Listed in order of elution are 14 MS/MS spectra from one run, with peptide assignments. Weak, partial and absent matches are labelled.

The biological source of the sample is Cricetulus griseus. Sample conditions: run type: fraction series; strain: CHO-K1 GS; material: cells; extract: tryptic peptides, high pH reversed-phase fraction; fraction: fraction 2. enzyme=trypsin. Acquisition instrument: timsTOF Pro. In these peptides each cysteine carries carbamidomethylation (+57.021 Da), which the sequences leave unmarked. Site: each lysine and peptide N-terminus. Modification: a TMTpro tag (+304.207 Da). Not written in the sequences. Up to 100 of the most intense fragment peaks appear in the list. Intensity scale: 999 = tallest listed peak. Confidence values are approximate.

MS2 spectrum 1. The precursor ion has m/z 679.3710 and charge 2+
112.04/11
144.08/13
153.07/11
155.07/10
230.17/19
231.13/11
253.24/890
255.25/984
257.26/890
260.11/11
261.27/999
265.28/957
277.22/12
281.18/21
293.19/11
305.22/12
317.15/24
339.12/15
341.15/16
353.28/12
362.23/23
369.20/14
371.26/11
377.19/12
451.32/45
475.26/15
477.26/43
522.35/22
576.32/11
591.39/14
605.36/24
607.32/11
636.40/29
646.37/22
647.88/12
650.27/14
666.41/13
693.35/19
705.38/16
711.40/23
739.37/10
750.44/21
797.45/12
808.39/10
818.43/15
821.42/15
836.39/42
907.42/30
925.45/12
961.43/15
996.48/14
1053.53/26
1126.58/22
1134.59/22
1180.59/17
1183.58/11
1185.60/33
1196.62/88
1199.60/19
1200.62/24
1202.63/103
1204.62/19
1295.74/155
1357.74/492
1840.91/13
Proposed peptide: GDMNNAK
Match probability: 0.90
Precursor neutral mass: 1356.727 Da
Annotated peaks: 451.32 is y1, 522.35 is y2, 636.40 is y3, 750.44 is y4, 362.23 is b1, 477.26 is b2, 836.39 is b5, 907.42 is b6, 808.39 is a5, 1357.74 is parent

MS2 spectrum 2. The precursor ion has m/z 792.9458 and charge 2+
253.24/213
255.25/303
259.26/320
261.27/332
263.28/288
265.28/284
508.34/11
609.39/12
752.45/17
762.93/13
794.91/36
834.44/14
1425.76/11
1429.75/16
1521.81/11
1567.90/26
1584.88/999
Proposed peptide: GPTSADETAK
Match probability: 0.60
Precursor neutral mass: 1583.877 Da
Annotated peaks: 752.45 is y4, 1584.88 is parent

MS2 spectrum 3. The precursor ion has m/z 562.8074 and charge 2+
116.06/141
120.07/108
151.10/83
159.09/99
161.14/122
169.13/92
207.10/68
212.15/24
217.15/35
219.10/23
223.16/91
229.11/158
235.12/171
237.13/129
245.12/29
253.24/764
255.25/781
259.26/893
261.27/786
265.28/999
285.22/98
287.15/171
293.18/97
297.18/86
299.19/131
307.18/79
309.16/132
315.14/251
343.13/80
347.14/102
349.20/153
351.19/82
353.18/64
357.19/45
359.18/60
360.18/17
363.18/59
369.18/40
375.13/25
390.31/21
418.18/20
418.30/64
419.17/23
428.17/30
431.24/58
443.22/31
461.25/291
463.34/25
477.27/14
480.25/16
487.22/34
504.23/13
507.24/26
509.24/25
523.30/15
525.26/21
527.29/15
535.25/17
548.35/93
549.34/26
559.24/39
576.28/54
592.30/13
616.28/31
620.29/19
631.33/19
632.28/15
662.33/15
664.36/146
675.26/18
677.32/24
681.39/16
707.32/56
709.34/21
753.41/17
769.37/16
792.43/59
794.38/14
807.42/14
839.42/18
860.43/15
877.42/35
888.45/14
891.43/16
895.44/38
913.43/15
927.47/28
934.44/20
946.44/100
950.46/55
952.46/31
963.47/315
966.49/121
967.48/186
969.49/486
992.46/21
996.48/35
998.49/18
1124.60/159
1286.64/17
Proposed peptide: LMDQASR
Match probability: 0.90
Precursor neutral mass: 1123.600 Da
Annotated peaks: 461.25 is y4, 576.28 is y5, 707.32 is y6, 418.30 is b1, 549.34 is b2, 664.36 is b3, 792.43 is b4, 559.24 is y5-NH3, 390.31 is a1, 1124.60 is parent

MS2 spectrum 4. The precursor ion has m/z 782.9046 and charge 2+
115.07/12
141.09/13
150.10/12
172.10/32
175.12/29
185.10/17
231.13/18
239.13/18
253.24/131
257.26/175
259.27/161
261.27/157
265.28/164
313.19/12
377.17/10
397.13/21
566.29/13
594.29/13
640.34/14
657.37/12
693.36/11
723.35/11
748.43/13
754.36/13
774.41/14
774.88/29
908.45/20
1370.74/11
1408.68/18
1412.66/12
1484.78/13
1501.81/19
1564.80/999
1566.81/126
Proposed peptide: CEVQSPGQSLR
Match probability: 0.90
Precursor neutral mass: 1563.795 Da
Annotated peaks: 175.12 is y1, 657.37 is y6, 594.29 is b2, 693.36 is b3, 908.45 is b5, 640.34 is y6-NH3, 1564.80 is parent

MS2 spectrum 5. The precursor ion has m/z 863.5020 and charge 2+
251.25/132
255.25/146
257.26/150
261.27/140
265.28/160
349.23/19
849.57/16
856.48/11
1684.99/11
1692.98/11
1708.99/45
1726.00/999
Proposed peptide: QTVEDEKLR
Match probability: 0.60
Precursor neutral mass: 1724.989 Da
Annotated peaks: 1726.00 is parent

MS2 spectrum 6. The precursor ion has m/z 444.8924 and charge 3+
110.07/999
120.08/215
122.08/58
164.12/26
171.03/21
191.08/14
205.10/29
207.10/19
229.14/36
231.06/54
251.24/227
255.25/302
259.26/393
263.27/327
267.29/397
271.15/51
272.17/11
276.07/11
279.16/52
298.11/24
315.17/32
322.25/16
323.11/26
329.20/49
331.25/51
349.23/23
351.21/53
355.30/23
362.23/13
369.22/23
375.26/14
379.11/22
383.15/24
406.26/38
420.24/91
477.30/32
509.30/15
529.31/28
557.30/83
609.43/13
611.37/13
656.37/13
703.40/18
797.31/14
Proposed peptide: DHVFCHTL
Match probability: 0.55
Precursor neutral mass: 1331.655 Da
Annotated peaks: 420.24 is b1, 557.30 is b2, 279.16 is b2++, 656.37 is b3, 529.31 is a2, 110.07 is H immonium, 120.08 is F immonium

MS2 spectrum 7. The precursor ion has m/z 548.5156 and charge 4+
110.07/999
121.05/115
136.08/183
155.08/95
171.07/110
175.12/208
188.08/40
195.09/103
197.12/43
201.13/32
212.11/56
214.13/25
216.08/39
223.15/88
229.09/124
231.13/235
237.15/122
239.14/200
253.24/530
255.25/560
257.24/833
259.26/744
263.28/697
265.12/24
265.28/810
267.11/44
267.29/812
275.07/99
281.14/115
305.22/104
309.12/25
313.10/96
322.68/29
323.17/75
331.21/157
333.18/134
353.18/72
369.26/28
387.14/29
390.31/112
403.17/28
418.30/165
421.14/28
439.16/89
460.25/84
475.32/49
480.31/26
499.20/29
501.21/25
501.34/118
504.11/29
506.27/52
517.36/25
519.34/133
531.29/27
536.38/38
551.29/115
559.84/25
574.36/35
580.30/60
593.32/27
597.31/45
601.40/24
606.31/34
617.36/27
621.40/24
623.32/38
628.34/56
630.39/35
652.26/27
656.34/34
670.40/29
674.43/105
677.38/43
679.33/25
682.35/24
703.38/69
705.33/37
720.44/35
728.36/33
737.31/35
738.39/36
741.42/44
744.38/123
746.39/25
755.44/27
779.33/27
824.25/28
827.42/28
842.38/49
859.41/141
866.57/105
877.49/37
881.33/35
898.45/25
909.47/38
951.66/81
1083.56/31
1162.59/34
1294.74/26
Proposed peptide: LTQACMEGHDFHEGVR
Match probability: 0.99
Precursor neutral mass: 2190.033 Da
Annotated peaks: 175.12 is y1, 331.21 is y3, 460.25 is y4, 597.31 is y5, 744.38 is y6, 859.41 is y7, 737.31 is y12++, 418.30 is b1, 519.34 is b2, 842.38 is y7-NH3, 501.34 is b2-H2O, 390.31 is a1, 110.07 is H immonium

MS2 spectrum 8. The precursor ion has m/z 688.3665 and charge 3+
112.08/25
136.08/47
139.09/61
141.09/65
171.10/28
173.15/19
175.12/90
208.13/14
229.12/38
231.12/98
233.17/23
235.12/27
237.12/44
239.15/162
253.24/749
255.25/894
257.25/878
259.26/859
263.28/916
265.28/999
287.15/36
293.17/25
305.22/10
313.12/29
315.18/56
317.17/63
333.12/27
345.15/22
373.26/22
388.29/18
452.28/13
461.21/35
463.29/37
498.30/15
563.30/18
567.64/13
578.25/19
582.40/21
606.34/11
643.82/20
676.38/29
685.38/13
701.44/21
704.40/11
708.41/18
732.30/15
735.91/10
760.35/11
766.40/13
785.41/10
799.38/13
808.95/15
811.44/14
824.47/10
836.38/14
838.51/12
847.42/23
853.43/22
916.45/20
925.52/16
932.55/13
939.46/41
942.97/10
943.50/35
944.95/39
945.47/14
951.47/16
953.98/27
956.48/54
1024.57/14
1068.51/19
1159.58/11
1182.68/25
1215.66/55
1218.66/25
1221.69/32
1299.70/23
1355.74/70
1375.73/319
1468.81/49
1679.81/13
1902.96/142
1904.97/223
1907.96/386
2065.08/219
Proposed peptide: KEEESSGLFASDR
Match probability: 0.90
Precursor neutral mass: 2062.078 Da
Annotated peaks: 939.46 is y9, 1068.51 is y10, 498.30 is b3++, 606.34 is b5++, 1355.74 is b7, 1468.81 is b8, 578.25 is y5-NH3, 305.22 is intact tag

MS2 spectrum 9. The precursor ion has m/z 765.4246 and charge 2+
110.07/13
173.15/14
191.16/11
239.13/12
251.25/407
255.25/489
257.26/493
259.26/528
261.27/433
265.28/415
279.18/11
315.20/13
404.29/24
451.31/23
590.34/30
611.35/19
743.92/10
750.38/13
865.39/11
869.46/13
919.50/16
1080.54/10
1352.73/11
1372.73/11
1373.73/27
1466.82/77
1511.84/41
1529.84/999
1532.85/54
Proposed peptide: VADSELCK
Match probability: 0.90
Precursor neutral mass: 1528.835 Da
Annotated peaks: 451.31 is y1, 611.35 is y2, 404.29 is b1, 590.34 is b3, 919.50 is b6, 1529.84 is parent

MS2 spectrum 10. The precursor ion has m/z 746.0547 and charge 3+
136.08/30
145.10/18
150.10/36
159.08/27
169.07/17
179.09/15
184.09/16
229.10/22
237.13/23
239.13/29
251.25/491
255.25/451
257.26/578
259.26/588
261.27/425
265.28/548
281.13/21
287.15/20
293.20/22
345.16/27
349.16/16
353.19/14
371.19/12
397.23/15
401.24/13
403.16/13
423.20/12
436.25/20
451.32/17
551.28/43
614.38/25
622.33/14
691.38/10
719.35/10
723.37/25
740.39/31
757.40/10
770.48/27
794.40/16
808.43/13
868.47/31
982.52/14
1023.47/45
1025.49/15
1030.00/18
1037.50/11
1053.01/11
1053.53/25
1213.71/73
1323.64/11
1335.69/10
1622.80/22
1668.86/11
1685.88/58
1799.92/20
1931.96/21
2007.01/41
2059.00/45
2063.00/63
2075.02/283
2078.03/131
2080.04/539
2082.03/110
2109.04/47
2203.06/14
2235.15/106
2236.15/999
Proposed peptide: MDATANDITNDRYK
Match probability: 0.90
Precursor neutral mass: 2235.142 Da
Annotated peaks: 451.32 is y1, 614.38 is y2, 770.48 is y3, 757.40 is y10++, 1685.88 is y12, 436.25 is b1, 551.28 is b2, 622.33 is b3, 723.37 is b4, 794.40 is b5, 1023.47 is b7, 1622.80 is b12, 868.47 is y4-NH3, 982.52 is y5-NH3, 1668.86 is y12-NH3, 740.39 is parent-NH3+++, 2236.15 is parent, 136.08 is Y immonium

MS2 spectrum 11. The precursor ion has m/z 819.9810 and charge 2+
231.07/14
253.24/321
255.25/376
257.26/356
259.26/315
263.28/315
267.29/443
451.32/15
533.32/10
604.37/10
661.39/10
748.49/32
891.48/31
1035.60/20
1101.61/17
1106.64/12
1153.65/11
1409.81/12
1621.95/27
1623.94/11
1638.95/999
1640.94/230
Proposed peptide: LDAGTEPISK
Match probability: 0.90
Precursor neutral mass: 1637.947 Da
Annotated peaks: 451.32 is y1, 748.49 is y4, 1035.60 is y7, 1106.64 is y8, 533.32 is b2, 604.37 is b3, 661.39 is b4, 891.48 is b6, 1101.61 is b8, 1638.95 is parent

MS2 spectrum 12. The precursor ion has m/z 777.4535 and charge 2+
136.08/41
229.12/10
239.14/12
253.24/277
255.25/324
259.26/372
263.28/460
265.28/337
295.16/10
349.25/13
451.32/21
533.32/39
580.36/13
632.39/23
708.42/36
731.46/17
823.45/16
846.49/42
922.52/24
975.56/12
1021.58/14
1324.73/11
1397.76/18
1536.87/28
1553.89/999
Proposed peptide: LDVVDQEK
Match probability: 0.90
Precursor neutral mass: 1552.892 Da
Annotated peaks: 451.32 is y1, 580.36 is y2, 708.42 is y3, 823.45 is y4, 922.52 is y5, 1021.58 is y6, 533.32 is b2, 632.39 is b3, 731.46 is b4, 846.49 is b5

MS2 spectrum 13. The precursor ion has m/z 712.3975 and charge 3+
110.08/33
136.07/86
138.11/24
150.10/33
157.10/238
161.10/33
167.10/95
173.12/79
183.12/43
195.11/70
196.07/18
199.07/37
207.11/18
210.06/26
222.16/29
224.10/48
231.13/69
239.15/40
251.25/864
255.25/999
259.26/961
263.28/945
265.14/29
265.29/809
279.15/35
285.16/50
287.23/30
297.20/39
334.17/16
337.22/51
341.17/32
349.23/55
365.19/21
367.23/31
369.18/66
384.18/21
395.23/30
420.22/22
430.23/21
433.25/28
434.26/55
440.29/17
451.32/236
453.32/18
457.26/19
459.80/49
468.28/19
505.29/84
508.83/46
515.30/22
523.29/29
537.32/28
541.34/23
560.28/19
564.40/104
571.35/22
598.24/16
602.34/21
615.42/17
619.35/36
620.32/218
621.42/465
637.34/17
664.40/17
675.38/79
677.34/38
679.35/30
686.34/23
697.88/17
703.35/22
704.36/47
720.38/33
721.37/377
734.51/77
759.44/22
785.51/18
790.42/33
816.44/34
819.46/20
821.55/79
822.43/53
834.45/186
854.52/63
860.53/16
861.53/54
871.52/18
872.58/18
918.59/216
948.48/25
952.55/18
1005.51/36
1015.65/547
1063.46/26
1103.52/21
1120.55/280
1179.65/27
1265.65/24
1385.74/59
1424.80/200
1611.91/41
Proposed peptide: EADTINGDPPSLGIK
Match probability: 0.99
Precursor neutral mass: 2134.171 Da
Annotated peaks: 451.32 is y1, 564.40 is y2, 621.42 is y3, 734.51 is y4, 821.55 is y5, 918.59 is y6, 459.80 is y6++, 1015.65 is y7, 434.26 is b1, 505.29 is b2, 620.32 is b3, 721.37 is b4, 834.45 is b5, 948.48 is b6, 1005.51 is b7, 1120.55 is b8, 703.35 is b4-H2O, 816.44 is b5-H2O, 1103.52 is b8-NH3, 395.23 is internal-PPSL, 468.28 is internal-PSLGI

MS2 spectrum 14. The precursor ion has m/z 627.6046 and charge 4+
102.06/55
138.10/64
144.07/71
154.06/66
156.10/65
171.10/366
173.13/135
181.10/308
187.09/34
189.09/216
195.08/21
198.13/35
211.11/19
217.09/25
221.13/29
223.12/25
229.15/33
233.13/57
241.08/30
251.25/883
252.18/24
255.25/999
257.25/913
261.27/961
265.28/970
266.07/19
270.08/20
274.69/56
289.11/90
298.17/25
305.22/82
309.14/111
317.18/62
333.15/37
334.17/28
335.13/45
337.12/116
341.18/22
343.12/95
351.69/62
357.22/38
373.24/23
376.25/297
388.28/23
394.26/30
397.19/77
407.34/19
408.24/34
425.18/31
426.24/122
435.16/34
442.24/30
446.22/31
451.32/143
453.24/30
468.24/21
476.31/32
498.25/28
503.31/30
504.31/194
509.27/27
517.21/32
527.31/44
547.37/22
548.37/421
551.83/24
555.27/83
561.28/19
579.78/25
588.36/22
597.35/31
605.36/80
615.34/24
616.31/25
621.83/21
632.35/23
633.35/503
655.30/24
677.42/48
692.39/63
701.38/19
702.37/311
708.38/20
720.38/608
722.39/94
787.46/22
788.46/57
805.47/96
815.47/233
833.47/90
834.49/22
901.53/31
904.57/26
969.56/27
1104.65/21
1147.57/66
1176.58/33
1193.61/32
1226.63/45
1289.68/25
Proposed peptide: AQESISEGSLVPTVQEPK
Match probability: 0.99
Precursor neutral mass: 2506.389 Da
Annotated peaks: 451.32 is y1, 548.37 is y2, 274.69 is y2++, 677.42 is y3, 805.47 is y4, 551.83 is y7++, 376.25 is b1, 504.31 is b2, 633.35 is b3, 720.38 is b4, 833.47 is b5, 1193.61 is b9, 787.46 is y4-H2O, 788.46 is y4-NH3, 615.34 is b3-H2O, 616.31 is b3-NH3, 702.37 is b4-H2O, 815.47 is b5-H2O, 1176.58 is b9-NH3, 1289.68 is b10-NH3, 476.31 is a2, 605.36 is a3, 692.39 is a4, 357.22 is internal-GSLV, 426.24 is internal-PTVQ, 102.06 is E immonium